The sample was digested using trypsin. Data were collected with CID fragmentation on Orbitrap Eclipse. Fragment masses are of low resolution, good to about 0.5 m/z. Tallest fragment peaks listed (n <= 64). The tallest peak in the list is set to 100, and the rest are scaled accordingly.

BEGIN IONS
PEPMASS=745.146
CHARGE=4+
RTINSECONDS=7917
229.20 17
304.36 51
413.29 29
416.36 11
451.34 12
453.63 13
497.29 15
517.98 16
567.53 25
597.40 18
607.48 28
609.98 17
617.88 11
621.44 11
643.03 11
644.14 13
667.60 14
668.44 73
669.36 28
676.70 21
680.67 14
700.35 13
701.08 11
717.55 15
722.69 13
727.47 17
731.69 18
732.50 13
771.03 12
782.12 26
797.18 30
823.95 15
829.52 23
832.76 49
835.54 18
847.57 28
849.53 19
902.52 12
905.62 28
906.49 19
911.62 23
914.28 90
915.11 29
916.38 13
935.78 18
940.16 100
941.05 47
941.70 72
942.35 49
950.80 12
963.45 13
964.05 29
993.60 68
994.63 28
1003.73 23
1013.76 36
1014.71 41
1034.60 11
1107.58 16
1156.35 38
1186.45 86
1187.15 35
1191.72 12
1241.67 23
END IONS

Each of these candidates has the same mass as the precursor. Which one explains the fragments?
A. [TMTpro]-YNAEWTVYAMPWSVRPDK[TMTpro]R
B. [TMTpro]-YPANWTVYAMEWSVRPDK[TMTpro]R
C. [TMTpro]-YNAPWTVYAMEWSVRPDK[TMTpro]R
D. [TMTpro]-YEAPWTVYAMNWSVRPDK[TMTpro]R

[TMTpro]-YEAPWTVYAMNWSVRPDK[TMTpro]R, choice D. A count of matched b and y ions gives 8 for A, 4 for B, 4 for C and 17 for D.

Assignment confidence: 99%
Annotation:
914.28 → y12^2
1186.45 → b17^2
668.44 → b3
304.36 → y2^2
832.76 → y11^2
1013.76 → y14^2
797.18 → y10^2
669.36 → b3 isotope
607.48 → y2
676.70 → y14^3
597.40 → b2
731.69 → y9^2
609.98 → y12^3
1107.58 → y15^2
963.45 → y13^2
771.03 → y16^3
643.03 → y13^3
1034.60 → b6-H2O